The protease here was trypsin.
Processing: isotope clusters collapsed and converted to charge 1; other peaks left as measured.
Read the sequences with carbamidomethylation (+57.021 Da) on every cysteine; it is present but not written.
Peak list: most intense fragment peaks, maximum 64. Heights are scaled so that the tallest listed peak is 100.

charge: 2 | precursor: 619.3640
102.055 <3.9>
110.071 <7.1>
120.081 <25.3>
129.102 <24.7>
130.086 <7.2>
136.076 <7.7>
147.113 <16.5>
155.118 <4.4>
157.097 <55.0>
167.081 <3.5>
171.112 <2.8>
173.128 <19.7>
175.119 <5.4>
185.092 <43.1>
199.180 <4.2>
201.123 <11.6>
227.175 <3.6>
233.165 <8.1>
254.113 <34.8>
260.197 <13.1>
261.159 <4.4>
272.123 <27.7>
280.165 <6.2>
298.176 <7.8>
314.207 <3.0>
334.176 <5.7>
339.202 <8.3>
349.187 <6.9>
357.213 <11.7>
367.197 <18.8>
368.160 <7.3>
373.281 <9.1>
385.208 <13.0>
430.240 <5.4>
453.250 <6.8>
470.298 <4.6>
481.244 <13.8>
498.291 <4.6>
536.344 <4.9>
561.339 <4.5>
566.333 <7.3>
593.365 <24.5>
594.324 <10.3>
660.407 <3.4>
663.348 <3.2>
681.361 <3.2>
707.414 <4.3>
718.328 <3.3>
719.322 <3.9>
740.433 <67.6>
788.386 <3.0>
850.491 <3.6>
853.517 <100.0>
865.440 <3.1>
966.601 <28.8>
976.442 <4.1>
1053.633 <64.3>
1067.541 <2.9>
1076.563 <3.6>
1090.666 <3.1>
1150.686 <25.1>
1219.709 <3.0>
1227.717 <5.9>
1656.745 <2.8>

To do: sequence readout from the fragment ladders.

The precursor ion at m/z 619.3640 carries charge 2+, so its neutral mass is 1236.713 Da.

y series, read from the C-terminus, starting from water plus a proton (19.018):
y1 147.113: +128.095 = K
y2 260.197: +113.084 = L/I
y3 373.281: +113.084 = L/I
y4 536.344: +163.063 = Y
y5 593.365: +57.021 = G
y6 740.433: +147.068 = F
y7 853.517: +113.084 = L/I
y8 966.601: +113.084 = L/I
y9 1053.633: +87.032 = S
y10 1150.686: +97.053 = P
Step from the final y ion to the whole peptide (MH+): 87.03 = S

b series, N-terminal end first, starting from the mass of a proton (1.007):
b2 185.092: +184.085 = a gap that fits P + S (order open)
b3 272.123: +87.031 = S
b4 385.208: +113.085 = L/I
b5 498.291: +113.083 = L/I
b? 865.440: +367.149 = residues not identified by this step
Subtract the last b ion from the whole peptide (MH+, less water): 354.27 = residues not identified by this step

The match is SPSIIFGYLLK (calculated mass 1236.712 Da). Telling L from I takes more than these masses.

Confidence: 0.99
Labelled peaks: 147.113 [y1+], 260.197 [y2+], 373.281 [y3+], 536.344 [y4+], 593.365 [y5+], 740.433 [y6+], 853.517 [y7+], 966.601 [y8+], 1053.633 [y9+], 1150.686 [y10+], 185.092 [b2+], 272.123 [b3+], 385.208 [b4+], 498.291 [b5+], 865.440 [b8+], 129.102 [y1-H2O+], 130.086 [y1-NH3+], 167.081 [b2-H2O+], 254.113 [b3-H2O+], 367.197 [b4-H2O+], 157.097 [a2+], 357.213 [a4+], 470.298 [a5+], 173.128 [int. SI-CO], 199.180 [int. II-CO], 201.123 [int. SI], 227.175 [int. II], 233.165 [int. IF-CO], 261.159 [int. IF], 280.165 [int. PSI-H2O], 298.176 [int. PSI], 314.207 [int. SII], 334.176 [int. GYL], 368.160 [int. FGY], 481.244 [int. IFGY], 120.081 [Imm-F], 136.076 [Imm-Y]